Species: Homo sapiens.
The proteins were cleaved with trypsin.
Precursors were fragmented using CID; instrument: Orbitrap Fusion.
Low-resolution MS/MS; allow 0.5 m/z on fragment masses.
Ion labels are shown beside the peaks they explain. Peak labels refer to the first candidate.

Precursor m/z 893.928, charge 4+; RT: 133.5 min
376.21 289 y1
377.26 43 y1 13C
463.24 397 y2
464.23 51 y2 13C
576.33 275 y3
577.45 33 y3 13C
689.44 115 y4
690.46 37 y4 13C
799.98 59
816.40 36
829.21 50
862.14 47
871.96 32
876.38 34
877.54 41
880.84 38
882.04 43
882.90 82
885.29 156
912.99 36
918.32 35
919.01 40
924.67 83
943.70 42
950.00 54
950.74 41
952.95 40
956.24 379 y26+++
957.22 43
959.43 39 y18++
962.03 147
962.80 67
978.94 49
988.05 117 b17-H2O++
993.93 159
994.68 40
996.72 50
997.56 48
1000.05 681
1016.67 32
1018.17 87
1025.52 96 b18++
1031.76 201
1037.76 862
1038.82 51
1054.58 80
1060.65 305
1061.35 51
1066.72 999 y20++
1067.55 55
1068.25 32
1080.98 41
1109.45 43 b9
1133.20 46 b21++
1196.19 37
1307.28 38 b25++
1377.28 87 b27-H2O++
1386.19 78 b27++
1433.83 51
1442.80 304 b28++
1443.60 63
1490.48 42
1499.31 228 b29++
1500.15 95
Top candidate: ESESC[Carbamidomethyl]DC[Carbamidomethyl]LQGFQLTHSLGGGTGSGM[Oxidation]GTLLISK[TMT6plex]
ID confidence: 90%
Modifications: carbamidomethylation on C5, carbamidomethylation on C7, oxidation on M25 and a TMT 6/10/11-plex tag on K32
Neutral mass: 3571.683 Da